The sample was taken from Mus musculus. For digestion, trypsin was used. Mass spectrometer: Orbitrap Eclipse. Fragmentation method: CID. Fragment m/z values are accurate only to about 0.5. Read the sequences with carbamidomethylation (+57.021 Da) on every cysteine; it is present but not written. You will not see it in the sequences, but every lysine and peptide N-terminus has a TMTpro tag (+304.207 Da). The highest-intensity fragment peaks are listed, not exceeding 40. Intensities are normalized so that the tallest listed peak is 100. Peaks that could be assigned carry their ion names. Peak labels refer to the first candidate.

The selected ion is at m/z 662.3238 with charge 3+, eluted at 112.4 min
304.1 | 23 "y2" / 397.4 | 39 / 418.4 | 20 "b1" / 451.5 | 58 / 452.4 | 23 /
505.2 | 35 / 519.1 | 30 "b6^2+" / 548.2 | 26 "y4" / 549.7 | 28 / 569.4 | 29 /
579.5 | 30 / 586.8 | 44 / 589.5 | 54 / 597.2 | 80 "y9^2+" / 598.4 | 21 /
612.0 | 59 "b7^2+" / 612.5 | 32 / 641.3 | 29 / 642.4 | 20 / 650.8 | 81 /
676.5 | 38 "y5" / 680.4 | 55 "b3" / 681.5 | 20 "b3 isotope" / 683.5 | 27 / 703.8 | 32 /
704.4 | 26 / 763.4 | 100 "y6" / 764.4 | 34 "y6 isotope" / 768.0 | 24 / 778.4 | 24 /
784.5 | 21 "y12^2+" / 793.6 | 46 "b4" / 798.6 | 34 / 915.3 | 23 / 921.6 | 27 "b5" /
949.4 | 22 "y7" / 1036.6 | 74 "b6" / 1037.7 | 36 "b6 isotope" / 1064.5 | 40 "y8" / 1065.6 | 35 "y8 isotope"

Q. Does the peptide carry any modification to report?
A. None.

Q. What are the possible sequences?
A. {"IFDLQDWSQEDER": "99%"}

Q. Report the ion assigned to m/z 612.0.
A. The peak at m/z 612.0 belongs to b7^2+, i.e. the first 7 residues (IFDLQDW), charge 2+.

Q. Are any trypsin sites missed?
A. No missed cleavages.